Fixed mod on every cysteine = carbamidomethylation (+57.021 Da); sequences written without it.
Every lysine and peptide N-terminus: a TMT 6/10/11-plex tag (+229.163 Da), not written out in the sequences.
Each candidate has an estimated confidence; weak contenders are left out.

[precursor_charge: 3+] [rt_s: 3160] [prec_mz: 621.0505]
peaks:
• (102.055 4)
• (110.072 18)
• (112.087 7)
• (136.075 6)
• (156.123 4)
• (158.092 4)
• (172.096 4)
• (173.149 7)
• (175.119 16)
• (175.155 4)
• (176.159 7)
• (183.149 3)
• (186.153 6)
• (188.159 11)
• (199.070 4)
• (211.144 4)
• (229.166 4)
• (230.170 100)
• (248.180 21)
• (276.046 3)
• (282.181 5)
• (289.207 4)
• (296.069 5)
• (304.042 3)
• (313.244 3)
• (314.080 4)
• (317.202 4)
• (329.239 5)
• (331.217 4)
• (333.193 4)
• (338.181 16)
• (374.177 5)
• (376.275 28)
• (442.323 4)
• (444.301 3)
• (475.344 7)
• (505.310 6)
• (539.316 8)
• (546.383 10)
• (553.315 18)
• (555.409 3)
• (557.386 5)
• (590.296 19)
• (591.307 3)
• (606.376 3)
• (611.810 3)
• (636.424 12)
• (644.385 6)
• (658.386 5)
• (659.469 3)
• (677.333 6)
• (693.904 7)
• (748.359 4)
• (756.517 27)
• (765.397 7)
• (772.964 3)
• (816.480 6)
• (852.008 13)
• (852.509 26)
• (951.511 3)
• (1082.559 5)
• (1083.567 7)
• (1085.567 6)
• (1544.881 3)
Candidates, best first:
#1 SGTDSAKPLAVK 99%
Elemental formula: C74[13C]12H148N17[15N]3O24 | Mass error: +0.4 ppm | Intensity explained: 47% | Backbone bonds with an ion: 9 of 11 | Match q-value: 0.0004 | Organism: Bos taurus | Observed mass: 1860.130 Da
Annotation: 230.170 (whole tag), 282.181 (PLA internal), 289.207 (a1), 317.202 (b1), 376.275 (y1), 475.344 (y2), 546.383 (y3), 553.315 (b7++), 557.386 (y6++), 590.296 (b4), 636.424 (y8++), 658.386 (b9++), 659.469 (y4), 677.333 (b5), 693.904 (b10++), 748.359 (b6), 756.517 (y5), 772.964 (y11++)

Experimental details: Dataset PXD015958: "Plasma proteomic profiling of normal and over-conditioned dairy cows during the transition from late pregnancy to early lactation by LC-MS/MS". Sample source (organism): Bos taurus. The study asks how the plasma proteome of dairy cows changes during the transition from late pregnancy to early lactation, and whether it differs between over-conditioned (high body condition score) and normal cows. Plasma from 5 cows per group at days -49, +7 and +21 relative to calving was measured by TMT 10plex quantitative proteomics, with a pooled internal standard in each plex. Recorded for this sample: strain: Holstein; material: blood plasma. Digestion was done with trypsin. Instrument | Q Exactive Plus.